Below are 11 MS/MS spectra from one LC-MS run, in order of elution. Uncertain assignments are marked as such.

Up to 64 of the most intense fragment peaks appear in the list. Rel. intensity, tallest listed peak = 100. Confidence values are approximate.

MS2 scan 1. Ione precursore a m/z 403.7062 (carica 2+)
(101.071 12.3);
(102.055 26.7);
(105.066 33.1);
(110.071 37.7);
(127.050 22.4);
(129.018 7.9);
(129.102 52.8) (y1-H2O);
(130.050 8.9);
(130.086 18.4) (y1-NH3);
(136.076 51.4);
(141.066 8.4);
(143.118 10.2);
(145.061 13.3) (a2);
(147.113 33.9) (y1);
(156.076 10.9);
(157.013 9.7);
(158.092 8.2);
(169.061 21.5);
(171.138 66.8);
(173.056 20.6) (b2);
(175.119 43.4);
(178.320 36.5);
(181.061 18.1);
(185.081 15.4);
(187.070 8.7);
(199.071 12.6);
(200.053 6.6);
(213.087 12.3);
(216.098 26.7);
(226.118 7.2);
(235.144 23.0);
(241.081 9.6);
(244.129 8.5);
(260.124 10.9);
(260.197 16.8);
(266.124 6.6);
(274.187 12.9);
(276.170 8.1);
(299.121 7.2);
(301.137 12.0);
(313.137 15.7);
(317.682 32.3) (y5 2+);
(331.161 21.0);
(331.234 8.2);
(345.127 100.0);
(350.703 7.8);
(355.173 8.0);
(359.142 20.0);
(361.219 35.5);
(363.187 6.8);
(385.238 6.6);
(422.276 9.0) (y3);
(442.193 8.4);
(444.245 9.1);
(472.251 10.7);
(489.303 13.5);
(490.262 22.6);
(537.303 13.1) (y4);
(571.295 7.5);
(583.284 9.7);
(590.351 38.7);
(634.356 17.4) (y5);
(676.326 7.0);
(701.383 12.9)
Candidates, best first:
- GDPDFKK	0.40
- another sequence or form	0.60
Observed mass: 805.398 Da

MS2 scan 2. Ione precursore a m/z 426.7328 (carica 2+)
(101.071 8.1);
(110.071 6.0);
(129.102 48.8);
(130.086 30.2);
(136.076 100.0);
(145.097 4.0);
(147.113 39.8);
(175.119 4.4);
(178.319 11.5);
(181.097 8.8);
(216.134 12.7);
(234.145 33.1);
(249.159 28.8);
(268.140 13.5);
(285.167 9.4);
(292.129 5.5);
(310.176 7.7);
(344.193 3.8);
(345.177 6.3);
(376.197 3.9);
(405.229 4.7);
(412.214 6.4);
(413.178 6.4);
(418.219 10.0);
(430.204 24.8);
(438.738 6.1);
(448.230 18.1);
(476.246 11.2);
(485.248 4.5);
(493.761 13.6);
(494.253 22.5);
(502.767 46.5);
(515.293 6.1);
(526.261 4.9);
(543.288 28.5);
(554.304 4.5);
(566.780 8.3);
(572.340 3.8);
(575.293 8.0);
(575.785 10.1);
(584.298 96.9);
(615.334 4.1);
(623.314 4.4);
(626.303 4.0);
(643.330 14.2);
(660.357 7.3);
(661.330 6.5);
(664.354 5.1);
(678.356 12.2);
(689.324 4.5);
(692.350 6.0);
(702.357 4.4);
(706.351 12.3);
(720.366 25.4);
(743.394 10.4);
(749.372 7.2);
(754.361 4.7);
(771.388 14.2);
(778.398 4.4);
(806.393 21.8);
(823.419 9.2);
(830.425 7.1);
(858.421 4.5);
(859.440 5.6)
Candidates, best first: no reliable match
Observed mass: 851.451 Da

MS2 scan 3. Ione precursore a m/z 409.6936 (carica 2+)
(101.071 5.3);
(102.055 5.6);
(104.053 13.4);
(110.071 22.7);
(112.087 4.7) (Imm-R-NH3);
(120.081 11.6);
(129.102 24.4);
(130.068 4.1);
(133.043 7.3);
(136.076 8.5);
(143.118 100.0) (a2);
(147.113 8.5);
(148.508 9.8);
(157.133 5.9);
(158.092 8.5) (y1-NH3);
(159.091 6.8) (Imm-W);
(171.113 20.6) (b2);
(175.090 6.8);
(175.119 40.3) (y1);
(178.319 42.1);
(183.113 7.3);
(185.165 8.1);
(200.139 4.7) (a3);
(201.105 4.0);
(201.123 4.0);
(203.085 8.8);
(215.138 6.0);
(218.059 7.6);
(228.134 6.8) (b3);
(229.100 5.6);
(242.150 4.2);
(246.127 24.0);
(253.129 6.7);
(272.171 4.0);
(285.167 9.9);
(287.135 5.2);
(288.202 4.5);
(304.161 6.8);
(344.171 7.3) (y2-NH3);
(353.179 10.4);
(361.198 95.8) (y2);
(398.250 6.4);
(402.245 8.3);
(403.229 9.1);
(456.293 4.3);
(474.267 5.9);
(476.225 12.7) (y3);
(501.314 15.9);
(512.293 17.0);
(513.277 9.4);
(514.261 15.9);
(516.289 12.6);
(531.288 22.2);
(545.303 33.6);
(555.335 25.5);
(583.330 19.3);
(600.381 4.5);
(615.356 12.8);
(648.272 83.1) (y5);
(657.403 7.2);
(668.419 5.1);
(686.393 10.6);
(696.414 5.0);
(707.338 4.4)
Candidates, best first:
- AVGDDWR	0.65
- another sequence or form	0.35
Observed mass: 817.373 Da
Apparently also in the isolation window: RQLNALQVER, charge 3, m/z 409.57; its peaks: 285.167: b2 | 304.161: y2 | 398.250: b3 | 403.229: y3 | 512.293: b4 | 531.288: y4 | 583.330: b5 | 696.414: b6

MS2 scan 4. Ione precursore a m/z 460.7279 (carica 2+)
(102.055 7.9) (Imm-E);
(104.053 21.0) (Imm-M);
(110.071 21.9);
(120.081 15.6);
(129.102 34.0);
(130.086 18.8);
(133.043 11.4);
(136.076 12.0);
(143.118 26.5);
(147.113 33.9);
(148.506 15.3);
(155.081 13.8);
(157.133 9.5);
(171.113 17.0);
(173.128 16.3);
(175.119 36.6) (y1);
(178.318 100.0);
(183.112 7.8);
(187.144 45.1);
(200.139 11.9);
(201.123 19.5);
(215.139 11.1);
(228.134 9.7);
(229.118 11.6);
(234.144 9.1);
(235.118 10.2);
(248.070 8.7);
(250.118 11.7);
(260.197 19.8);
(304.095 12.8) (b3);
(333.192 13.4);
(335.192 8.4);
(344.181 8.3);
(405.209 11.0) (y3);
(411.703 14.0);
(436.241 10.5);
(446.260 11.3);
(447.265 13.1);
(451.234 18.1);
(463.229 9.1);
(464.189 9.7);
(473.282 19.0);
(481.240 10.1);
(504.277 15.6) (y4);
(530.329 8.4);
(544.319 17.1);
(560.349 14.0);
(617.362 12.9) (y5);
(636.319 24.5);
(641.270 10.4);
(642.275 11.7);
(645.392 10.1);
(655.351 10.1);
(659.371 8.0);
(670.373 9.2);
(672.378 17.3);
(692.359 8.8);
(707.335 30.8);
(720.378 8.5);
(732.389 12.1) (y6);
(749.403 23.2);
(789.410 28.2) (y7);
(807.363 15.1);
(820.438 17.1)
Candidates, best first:
- MGDIVTER	0.90
Calculated monoisotopic mass: 919.4433 Da; Explained intensity: 15%; Backbone bonds with an ion: 6 of 7; Observed mass: 919.441 Da

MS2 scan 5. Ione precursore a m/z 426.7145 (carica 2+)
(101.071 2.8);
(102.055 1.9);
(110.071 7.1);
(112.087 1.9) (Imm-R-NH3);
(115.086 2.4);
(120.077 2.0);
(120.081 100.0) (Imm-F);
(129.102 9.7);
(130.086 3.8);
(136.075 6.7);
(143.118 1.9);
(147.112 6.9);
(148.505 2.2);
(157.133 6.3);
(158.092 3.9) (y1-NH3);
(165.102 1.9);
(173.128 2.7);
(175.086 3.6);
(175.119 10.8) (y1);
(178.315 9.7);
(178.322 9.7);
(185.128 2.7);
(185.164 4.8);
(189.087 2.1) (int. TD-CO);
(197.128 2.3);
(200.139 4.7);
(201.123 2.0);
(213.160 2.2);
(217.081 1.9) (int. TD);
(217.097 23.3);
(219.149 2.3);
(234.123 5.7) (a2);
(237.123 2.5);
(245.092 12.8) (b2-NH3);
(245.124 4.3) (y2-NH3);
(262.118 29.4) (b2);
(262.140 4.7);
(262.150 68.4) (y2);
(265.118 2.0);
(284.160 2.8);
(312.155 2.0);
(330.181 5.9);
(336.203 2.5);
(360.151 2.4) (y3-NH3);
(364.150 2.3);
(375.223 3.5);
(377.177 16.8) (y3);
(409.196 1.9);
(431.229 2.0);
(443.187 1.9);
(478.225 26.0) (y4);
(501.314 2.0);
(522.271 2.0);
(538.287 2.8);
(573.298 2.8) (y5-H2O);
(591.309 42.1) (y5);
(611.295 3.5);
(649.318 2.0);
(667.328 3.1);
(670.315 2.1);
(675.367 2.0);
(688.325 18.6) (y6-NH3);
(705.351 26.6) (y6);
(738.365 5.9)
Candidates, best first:
- FNLTDSR	0.98
Calculated monoisotopic mass: 851.4137 Da; Explained intensity: 67%; Backbone bonds with an ion: 6 of 6; Observed mass: 851.414 Da
Apparently also in the isolation window: LAEYLDK, charge 2, m/z 426.23; its peaks: 147.112: y1 | 185.128: b2 | 262.140: y2 | 375.223: y3 | 538.287: y4 | 667.328: y5 | 738.365: y6

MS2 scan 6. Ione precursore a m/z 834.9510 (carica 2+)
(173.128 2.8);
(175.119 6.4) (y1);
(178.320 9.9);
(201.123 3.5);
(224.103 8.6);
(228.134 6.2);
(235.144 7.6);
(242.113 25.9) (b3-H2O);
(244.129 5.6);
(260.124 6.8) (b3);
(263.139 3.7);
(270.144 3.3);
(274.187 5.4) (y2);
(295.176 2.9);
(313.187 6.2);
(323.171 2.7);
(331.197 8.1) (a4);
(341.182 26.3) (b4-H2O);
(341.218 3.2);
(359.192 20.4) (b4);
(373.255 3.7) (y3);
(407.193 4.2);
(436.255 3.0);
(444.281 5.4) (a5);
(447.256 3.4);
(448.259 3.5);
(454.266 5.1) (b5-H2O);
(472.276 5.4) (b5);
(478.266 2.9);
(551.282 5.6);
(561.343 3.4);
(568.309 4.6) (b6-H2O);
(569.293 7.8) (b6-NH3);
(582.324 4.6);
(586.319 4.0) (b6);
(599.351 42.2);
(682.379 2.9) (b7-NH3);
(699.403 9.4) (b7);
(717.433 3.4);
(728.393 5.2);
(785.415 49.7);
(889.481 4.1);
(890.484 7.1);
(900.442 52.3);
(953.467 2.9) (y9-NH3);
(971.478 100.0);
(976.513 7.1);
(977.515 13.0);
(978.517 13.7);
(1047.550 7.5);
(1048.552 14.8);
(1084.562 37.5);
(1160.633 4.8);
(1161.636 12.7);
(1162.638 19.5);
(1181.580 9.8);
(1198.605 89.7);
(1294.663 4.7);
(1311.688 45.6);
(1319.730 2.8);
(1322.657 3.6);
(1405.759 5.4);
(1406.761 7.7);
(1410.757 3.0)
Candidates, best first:
- ASTVINLADGEPQVVR	0.98
Calculated monoisotopic mass: 1667.8842 Da; Explained intensity: 18%; Backbone bonds with an ion: 8 of 15; Observed mass: 1667.887 Da

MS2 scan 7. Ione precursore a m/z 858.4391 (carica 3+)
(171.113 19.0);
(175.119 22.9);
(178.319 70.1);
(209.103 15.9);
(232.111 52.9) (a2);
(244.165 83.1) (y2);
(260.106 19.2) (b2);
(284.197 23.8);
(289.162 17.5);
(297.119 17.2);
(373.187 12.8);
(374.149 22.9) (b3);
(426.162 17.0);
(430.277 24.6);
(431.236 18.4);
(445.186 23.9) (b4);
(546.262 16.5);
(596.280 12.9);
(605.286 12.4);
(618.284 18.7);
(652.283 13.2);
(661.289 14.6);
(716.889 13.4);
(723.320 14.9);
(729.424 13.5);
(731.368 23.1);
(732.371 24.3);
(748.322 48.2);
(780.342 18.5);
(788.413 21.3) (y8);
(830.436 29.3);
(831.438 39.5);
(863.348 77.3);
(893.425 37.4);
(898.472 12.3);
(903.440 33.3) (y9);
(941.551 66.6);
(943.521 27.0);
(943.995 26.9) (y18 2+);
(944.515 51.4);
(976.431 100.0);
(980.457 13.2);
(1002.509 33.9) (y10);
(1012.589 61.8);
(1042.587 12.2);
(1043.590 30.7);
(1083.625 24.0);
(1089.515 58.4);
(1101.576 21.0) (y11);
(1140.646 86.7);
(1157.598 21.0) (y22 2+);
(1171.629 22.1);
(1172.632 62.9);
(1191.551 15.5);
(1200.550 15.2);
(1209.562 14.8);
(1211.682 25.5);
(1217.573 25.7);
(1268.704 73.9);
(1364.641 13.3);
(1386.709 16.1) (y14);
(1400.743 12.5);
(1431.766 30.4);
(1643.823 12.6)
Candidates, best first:
- C(+57.02)VNALEPFQKGDIVVDGTSIADPK	0.85
- another sequence or form	0.15
Calculated monoisotopic mass: 2572.2843 Da; Explained intensity: 19%; Backbone bonds with an ion: 10 of 23; Observed mass: 2572.295 Da

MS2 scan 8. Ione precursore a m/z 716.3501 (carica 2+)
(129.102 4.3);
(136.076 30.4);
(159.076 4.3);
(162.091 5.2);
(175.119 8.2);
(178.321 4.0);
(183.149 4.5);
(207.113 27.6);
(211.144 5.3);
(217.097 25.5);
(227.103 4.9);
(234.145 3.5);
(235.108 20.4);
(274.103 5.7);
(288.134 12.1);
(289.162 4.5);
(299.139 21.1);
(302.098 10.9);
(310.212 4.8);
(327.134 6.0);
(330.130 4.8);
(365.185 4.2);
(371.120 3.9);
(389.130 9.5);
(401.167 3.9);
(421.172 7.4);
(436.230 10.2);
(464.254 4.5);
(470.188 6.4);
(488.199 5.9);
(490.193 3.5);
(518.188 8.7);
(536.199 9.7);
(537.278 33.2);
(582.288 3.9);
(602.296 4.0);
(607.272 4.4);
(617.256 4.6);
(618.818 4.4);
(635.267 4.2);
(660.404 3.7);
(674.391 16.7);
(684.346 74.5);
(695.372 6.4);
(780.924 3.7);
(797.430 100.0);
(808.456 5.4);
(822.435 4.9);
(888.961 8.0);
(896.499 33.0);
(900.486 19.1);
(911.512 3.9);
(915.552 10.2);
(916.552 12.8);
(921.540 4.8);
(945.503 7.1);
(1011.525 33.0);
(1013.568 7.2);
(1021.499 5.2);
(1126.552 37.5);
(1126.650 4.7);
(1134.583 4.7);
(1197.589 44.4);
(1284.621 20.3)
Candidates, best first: not identified
Observed mass: 1430.686 Da
Several fragments fit a peptide of similar m/z: YYTLTEHLILPEPIVMSK, charge 3, m/z 716.39; its peaks: 234.145: y2 | 327.134: b2 | 365.185: y3 | 464.254: y4 | 674.391: y6 | 900.486: y8 | 1013.568: y9 | 1021.499: b8 | 1126.650: y10 | 1134.583: b9

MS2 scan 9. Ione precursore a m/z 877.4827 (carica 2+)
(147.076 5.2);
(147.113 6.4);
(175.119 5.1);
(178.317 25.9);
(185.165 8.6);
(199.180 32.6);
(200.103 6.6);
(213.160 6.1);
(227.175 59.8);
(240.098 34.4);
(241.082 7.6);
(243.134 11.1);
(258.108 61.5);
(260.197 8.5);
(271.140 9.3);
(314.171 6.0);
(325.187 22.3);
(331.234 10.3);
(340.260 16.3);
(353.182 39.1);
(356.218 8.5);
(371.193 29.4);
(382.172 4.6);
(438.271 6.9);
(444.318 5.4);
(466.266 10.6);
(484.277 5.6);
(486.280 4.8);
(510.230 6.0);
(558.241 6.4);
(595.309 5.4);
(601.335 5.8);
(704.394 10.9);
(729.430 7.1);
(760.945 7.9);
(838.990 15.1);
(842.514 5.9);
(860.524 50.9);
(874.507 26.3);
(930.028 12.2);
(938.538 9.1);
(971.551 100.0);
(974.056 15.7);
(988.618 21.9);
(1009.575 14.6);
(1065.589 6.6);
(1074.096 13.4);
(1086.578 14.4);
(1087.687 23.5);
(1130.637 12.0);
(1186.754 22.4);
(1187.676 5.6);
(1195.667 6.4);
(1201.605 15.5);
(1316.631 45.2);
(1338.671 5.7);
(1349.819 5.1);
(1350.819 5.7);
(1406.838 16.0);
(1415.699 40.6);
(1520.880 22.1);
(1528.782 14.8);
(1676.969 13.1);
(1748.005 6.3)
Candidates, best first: no reliable match
Observed mass: 1752.951 Da
Several fragments fit a peptide of similar m/z: EQIIEAAQAGVNGYVVKPFTALALK, charge 3, m/z 877.49; its peaks: 147.113: y1 | 258.108: b2 | 260.197: y2 | 331.234: y3 | 371.193: b3 | 444.318: y4 | 484.277: b4 | 860.524: y8 | 988.618: y9 | 1087.687: y10 | 1186.754: y11 | 1349.819: y12 | 1406.838: y13 | 1520.880: y14 | 1676.969: y16 | 1748.005: y17

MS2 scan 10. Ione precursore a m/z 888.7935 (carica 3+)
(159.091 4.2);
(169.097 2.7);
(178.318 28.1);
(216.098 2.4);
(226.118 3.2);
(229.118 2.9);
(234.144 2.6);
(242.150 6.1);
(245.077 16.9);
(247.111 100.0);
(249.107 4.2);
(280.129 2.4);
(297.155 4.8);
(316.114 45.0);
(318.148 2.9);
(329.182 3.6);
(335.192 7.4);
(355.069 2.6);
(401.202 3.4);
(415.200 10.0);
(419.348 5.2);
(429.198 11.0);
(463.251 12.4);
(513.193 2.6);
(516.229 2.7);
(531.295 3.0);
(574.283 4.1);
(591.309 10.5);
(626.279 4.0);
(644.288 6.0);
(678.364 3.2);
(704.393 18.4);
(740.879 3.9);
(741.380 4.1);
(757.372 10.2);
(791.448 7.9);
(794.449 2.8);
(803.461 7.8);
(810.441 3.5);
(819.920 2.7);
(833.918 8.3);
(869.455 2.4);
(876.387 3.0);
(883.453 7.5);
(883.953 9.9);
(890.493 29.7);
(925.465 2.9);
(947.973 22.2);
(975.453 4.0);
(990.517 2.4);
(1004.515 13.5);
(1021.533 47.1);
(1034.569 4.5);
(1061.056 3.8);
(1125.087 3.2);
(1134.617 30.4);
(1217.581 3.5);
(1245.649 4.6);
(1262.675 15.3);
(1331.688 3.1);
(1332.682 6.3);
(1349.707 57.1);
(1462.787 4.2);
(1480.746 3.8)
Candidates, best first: not identified
Observed mass: 2663.359 Da
Several fragments fit a peptide of similar m/z: DEAISQLMSVIQGATSK, charge 2, m/z 889.45; its peaks: 234.144: y2 | 245.077: b2 | 316.114: b3 | 335.192: y3 | 429.198: b4 | 463.251: y5 | 516.229: b5 | 591.309: y6 | 644.288: b6 | 704.393: y7 | 757.372: b7 | 803.461: y8 | 890.493: y9 | 1021.533: y10 | 1134.617: y11 | 1262.675: y12 | 1349.707: y13 | 1462.787: y14

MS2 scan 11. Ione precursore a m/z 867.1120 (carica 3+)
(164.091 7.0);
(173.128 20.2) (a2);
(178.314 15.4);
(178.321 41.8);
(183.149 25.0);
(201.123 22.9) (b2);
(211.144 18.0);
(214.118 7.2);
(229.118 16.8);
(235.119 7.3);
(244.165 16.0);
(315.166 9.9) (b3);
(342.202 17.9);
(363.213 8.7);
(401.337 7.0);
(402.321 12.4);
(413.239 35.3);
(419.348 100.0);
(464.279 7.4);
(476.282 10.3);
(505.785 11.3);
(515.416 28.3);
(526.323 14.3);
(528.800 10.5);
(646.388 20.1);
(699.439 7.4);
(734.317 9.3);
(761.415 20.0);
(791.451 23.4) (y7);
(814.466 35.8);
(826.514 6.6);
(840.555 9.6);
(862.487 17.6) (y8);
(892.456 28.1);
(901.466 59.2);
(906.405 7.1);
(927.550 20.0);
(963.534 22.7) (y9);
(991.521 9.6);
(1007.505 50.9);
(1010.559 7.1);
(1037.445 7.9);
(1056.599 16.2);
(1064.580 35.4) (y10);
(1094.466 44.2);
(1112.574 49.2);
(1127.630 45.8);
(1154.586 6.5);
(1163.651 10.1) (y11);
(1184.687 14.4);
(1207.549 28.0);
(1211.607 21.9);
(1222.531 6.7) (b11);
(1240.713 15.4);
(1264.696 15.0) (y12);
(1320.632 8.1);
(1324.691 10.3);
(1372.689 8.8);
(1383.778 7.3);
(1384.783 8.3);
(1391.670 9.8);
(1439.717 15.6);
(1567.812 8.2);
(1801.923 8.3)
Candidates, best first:
- TVNFSDVGWTDITVTTATTSEILK	0.90
Calculated monoisotopic mass: 2598.3065 Da; Explained intensity: 15%; Backbone bonds with an ion: 9 of 23; Observed mass: 2598.314 Da
Apparently also in the isolation window: KVVSTLADIEALPIPDPHKDLGYVMDAVSTIR, charge 4, m/z 866.72; its peaks: 476.282: y4 | 646.388: y6 | 699.439: b7 | 761.415: y7 | 814.466: b8 | 892.456: y8 | 927.550: b9 | 991.521: y9 | 1056.599: b10 | 1127.630: b11 | 1154.586: y10 | 1211.607: y11 | 1240.713: b12 | 1324.691: y12 | 1439.717: y13 | 1567.812: y14 | 1801.923: y16

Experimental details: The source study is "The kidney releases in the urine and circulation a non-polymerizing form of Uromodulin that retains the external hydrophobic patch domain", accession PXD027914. For digestion, trypsin was used. Fragmentation by HCD.